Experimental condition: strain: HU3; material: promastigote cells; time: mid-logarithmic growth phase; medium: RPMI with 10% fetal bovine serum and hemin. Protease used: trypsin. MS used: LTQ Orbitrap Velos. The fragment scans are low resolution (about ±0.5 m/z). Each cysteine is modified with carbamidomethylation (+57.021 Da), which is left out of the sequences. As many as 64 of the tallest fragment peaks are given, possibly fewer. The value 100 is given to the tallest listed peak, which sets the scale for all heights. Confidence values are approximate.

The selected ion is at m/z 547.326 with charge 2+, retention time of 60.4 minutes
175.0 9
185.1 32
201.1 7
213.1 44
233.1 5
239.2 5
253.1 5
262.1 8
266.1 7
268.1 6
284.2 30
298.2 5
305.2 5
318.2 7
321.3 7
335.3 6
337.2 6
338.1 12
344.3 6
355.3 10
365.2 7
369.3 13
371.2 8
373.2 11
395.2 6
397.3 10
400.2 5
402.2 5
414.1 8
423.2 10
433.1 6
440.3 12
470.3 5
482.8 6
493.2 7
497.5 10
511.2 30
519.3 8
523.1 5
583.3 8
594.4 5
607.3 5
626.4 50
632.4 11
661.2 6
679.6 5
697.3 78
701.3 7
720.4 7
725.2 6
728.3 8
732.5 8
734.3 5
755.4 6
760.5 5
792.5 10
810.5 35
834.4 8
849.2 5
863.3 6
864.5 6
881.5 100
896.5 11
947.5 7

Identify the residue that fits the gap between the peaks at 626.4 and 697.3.
The gap comes to 70.9. The residue that fits is alanine (A), residue mass 71.0.

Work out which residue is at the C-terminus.
It is lysine (K).

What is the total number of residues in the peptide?
The peptide is 10 residues long.

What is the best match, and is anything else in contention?
VIALADVQHK
Confidence in the match: 99%
Runners-up: none

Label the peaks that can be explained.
{"881.5": "y8", "697.3": "y6", "626.4": "y5", "213.1": "b2", "810.5": "y7 or b8", "185.1": "a2", "511.2": "y4", "284.2": "y2 or b3", "369.3": "a4", "440.3": "a5", "792.5": "b8-H2O or y7-H2O", "397.3": "b4", "583.3": "b6", "947.5": "b9", "395.2": "y3-NH3"}

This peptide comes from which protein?
Protein phosphatase 2C family protein (CGC20_26850, A0A3S7WZ14), residues 197 to 206; number of other genes with the same peptide: 2.

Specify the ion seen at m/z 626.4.
The m/z 626.4 peak is y5, meaning the last 5 residues (DVQHK), charge 1+.

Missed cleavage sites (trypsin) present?
Missed sites: 0.

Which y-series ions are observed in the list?
y4, y5, y6 and y8.